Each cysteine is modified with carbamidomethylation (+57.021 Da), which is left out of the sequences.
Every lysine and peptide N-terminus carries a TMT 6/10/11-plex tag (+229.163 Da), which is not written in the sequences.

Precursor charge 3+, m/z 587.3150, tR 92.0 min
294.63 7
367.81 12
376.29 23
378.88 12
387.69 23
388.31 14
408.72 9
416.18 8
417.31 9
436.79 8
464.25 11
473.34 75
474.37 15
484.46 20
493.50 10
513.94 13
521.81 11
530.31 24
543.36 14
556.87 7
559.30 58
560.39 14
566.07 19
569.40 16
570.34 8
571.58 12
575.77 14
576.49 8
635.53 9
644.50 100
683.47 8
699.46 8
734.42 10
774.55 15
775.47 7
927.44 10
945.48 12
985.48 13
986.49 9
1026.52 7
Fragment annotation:
  376.29 y1 +K
  473.34 y2 +P
  734.42 y4 +NM(ox)
  367.81 y4(2+)
  417.31 y5(2+) +V
  416.18 b2 +GE
  699.46 b5 +GPE
  927.44 b7 +LD
  464.25 b7(2+)
  1026.52 b8 +V
  513.94 b8(2+)
  388.31 a2
  635.53 b10-18(2+) or y9-18(2+)
  644.50 y9(2+) or b10(2+)
  474.37 y2 isotope
Proposed sequence: GEGPELDVNM(ox)PK
Chance of being right: 99%
Modifications: oxidation on M10 | Chemical formula: C70[13C]8H128N16[15N]2O25S | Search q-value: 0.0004 | Species: Mus musculus

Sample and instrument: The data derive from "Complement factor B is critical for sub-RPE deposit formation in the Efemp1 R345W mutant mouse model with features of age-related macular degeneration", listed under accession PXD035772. The sample under study is from Mus musculus. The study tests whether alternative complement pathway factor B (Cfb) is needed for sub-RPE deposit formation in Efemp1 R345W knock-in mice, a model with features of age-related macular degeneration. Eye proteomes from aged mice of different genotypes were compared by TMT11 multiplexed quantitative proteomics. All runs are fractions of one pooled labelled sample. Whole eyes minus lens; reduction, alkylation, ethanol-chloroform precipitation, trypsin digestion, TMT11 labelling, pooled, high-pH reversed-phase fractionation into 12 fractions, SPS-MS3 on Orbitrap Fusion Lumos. Digestion protease: trypsin. Tandem mass spectra were obtained on Orbitrap Fusion Lumos by means of CID fragmentation. Fragment m/z values are accurate only to about 0.5.